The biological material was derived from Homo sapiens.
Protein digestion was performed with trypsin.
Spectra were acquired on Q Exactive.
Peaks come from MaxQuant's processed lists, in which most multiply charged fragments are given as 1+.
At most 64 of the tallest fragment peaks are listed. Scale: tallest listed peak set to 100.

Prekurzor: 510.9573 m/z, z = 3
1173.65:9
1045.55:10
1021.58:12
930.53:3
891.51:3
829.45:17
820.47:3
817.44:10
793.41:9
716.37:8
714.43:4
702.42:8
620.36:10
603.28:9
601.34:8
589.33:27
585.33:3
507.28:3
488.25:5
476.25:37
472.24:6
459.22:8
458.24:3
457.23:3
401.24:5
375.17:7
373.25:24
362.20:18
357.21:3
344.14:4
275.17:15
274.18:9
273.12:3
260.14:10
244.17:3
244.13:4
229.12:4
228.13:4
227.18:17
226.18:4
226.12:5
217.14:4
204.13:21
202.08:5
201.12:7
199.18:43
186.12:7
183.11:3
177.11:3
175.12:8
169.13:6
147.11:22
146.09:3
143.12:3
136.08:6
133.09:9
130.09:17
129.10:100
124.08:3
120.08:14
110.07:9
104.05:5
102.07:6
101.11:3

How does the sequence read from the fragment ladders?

At charge 3+, a precursor m/z of 510.9573 gives a neutral mass of 1529.850 Da.

y series | from C-terminus | start H2O + H+ (19.018):
y1 147.11: +128.09 = K
y2 204.13: +57.02 = G
y3 275.17: +71.04 = A
y4 362.20: +87.03 = S
y5 476.25: +114.05 = N
y6 589.33: +113.08 = L/I
y7 702.42: +113.09 = L/I
y8 817.44: +115.02 = D
y9 930.53: +113.09 = L/I
y10 1045.55: +115.02 = D
y11 1173.65: +128.10 = K
Subtracting the last y ion from MH+: 357.21 = a stretch of undetermined residues

Reading the b ions from the N-terminus, with a proton (1.007) as the start:
b2 227.18: +226.17 = a mass that would fit L/I + L/I
b ion 601.34: +374.16 = a stretch of undetermined residues
b ion 714.43: +113.09 = L/I
b ion 829.45: +115.02 = D

Joining the ladders at b 227.18 and y 1173.65: 131.03 = M

These steps get as far as [gap 226.17]MKDLDLLNSAGK, leaving the gaps open. Read L as L or I.

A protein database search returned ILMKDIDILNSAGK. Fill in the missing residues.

IL accounts for the 226.17 gap (calc. 226.168).
The peptide's calculated mass is 1529.849 Da.

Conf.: confident, 99%
Labelled peaks: imm K at 101.11 | imm M at 104.05 | y(1)-H2O at 129.10 | y(1)-NH3 at 130.09 | y(1) at 147.11 | y(2)-H2O at 186.12 | a(2) at 199.18 | DI-CO internal at 201.12 | NS internal at 202.08 | y(2) at 204.13 | b(2) at 227.18 | LN internal at 228.13 | DI internal at 229.12 | KD internal at 244.13 | MK internal at 260.14 | NSA internal at 273.12 | y(3) at 275.17 | DID internal at 344.14 | KDI internal at 357.21 | y(4) at 362.20 | MKD internal at 375.17 | DIDI internal at 457.23 | y(5)-H2O at 458.24 | y(5)-NH3 at 459.22 | KDID internal at 472.24 | y(5) at 476.25 | LMKD internal at 488.25 | y(6) at 589.33 | b(5) at 601.34 | y(7) at 702.42 | b(6) at 714.43 | y(8) at 817.44 | b(7) at 829.45 | y(9) at 930.53 | y(10) at 1045.55 | y(11) at 1173.65